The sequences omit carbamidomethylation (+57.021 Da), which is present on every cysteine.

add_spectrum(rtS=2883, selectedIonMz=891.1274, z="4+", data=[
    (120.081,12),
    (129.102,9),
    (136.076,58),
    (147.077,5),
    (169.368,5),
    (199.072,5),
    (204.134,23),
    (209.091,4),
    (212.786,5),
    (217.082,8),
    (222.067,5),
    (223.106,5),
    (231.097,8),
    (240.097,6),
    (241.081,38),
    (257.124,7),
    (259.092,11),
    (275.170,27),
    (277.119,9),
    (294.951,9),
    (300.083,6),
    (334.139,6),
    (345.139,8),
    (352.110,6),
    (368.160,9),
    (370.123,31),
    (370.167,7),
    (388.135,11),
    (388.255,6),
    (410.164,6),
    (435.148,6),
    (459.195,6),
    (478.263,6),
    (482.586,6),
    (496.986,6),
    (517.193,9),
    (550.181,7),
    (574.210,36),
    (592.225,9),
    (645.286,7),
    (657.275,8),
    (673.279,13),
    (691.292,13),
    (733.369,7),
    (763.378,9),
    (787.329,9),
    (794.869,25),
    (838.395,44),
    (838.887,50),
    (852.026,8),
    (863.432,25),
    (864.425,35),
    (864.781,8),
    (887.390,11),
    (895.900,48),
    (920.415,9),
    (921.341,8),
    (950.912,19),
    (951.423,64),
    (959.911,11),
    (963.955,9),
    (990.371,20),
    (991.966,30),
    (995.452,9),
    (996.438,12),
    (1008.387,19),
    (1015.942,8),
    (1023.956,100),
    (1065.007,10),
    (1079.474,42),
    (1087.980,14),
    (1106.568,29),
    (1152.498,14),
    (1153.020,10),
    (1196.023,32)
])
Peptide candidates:
  EEEFGVDDSYSEQGAQDSPTHLEM[Oxidation]MESELAGK [85%]
  EEEFGVDDSYSEQGAQDSPTHLEMM[Oxidation]ESELAGK [10%]
Modified residues: oxidation on M24; Chemical formula: C147H221N37O62S2; Bonds covered: 20 of 31; From protein: A-kinase anchor protein 9 (AKAP9, Q99996); Residues: 136-167; Organism: Homo sapiens; Neutral mass: 3560.480 Da; Residues whose order the peaks leave open: F4-G5, P19-M24, E26-E28, G31-K32
Explained peaks, assuming the first:
1023.956 → y19^2+
951.423 → y17-NH3^2+
136.076 → imm. Y
895.900 → y16^2+
838.395 → y15^2+
1079.474 → y20-NH3^2+
241.081 → b2-H2O
574.210 → b5-H2O
864.425 → y8
1196.023 → y22^2+
370.123 → b3-H2O
275.170 → y3
794.869 → y14^2+
204.134 → y2
990.371 → b9-H2O
950.912 → y17-H2O^2+
1008.387 → b9
1152.498 → y21^2+
1087.980 → y20^2+
673.279 → b6-H2O
691.292 → b6
120.081 → imm. F
959.911 → y17^2+
887.390 → y16-NH3^2+
259.092 → b2
388.135 → b3
277.119 → internal EF
517.193 → b4-H2O
129.102 → y1-H2O
592.225 → b5
995.452 → y18^2+
921.341 → b8
217.082 → internal SE
852.026 → y23^3+
231.097 → a2
345.139 → internal SEQ
257.124 → internal QGA
733.369 → y7
388.255 → y4
334.139 → internal EFG
199.072 → internal SE-H2O

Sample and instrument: Sample origin: Homo sapiens. Enzymatic digestion was performed using trypsin. Fragmentation method: HCD.